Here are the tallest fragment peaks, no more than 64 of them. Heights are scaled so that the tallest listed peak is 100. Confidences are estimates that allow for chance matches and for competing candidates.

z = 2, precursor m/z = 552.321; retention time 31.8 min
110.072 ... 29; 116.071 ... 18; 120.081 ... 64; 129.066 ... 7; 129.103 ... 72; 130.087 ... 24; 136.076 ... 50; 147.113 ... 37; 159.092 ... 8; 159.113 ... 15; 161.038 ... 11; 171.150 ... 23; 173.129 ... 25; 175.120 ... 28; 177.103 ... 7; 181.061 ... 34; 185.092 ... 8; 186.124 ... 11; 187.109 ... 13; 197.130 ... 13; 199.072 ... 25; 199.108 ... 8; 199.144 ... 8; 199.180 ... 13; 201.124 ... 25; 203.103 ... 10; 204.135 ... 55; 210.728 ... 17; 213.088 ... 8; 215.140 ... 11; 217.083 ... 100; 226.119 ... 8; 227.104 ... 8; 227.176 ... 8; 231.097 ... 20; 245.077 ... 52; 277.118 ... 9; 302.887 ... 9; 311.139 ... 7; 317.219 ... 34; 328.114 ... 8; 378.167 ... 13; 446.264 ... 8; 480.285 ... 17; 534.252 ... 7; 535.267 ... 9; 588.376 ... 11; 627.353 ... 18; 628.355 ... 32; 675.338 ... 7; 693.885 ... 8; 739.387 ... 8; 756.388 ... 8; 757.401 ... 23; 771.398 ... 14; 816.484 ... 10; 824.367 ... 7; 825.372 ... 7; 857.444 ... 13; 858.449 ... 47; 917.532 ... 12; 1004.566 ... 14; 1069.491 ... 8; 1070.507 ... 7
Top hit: VSTDIINTLK (85%)
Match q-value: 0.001 | Protein match: Cordon-bleu protein-like 1 (COBLL1, Q53SF7) | Protein positions: 447-456 | Organism: Homo sapiens | Measured neutral mass: 1102.627 Da | Residues the ladder does not order: D4-I5, I6-L9
Explained peaks:
129.103,y1-H2O
130.087,y1-NH3
147.113,y1
159.113,a2
187.109,b2
588.376,y5
816.484,y7
917.532,y8
1004.566,y9

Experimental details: The material is from Homo sapiens. Digestion: trypsin. These are HCD spectra acquired on Orbitrap Fusion Lumos.